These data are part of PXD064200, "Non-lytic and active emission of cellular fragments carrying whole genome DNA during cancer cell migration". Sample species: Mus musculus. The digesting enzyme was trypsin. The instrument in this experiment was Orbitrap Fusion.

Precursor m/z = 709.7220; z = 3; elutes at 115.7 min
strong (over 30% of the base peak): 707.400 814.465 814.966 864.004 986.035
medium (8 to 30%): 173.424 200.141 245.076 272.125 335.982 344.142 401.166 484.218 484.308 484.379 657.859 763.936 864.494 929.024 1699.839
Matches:
  GVDEVTIVNILTNRSNVQR - 90%
Elemental formula: C89H155N29O31
Calculated mass: 2126.1444 Da
Precursor error: -0.1 ppm
Backbone bonds with an ion: 7 of 18
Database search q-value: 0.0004
Residues whose order the peaks leave open: G1-V2, N9-R19
Fragment matches: 657.859: y11++, 707.400: y12++, 763.936: y13++, 814.465: y14++, 864.004: y15++, 986.035: y17++, 272.125: b3+, 401.166: b4+, 245.076: int. DE, 814.966: y14++ iso1